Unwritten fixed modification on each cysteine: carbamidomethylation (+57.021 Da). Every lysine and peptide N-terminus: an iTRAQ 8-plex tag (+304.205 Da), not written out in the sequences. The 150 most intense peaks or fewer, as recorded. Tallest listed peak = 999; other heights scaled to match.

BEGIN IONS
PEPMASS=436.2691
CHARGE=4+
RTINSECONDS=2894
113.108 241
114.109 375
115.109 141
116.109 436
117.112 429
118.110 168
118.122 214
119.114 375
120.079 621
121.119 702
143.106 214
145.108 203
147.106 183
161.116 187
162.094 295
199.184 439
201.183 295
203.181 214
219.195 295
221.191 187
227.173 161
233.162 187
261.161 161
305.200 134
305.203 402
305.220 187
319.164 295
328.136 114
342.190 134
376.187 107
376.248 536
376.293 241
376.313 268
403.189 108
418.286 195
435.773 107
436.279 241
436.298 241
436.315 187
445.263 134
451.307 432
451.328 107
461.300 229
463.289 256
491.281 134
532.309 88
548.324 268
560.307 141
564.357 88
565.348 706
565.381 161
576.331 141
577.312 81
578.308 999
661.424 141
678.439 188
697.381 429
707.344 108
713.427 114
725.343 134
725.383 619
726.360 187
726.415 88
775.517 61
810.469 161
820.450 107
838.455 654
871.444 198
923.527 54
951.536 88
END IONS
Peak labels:
m/z 113.108: reporter
m/z 114.109: reporter
m/z 115.109: reporter
m/z 116.109: reporter
m/z 117.112: reporter
m/z 118.110: reporter
m/z 118.122: reporter
m/z 119.114: reporter
m/z 121.119: reporter
m/z 376.187: DFL internal
m/z 376.248: b_1
m/z 445.263: b_2-H2O
m/z 451.307: y_1
m/z 463.289: b_2
m/z 548.324: y_2-NH3
m/z 560.307: b_3-H2O
m/z 565.348: y_2
m/z 578.308: b_3
m/z 661.424: y_3-NH3
m/z 678.439: y_3
m/z 697.381: a_4
m/z 725.383: b_4
m/z 820.450: b_5-H2O
m/z 838.455: b_5
m/z 951.536: b_6
ID: ASDFLLLLNK
Probability: 99%
Modified residues: only the fixed ones; Elemental formula: C67[13C]14H136N18[15N]2O21; Cleavages seen: 9 of 9; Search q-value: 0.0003; Protein match: Protein XRP2 (Rp2, Q9EPK2); Position in protein: 282-291; Taxon: Mus musculus; Observed mass: 1741.047 Da; Order not shown by the fragments: none

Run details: organism=Mus musculus. Cell pellets after 24 h inhibitor or DMSO treatment; tryptic digestion, iTRAQ 8-plex labelling, peptide fractionation, LC-MS/MS on TripleTOF 5600, quantification with ProteinPilot. The sample: material: cultured fibroblast cells; time: 24 h treatment; medium: DMEM with 10% fetal bovine serum; mixed in run: normal NIH-3T3 and Ras-transformed NIH-3T3 cells treated with vehicle (DMSO), geldanamycin, PU-H71 or pochoxime A. Protease for the digest: trypsin. MS/MS acquired on TripleTOF 5600.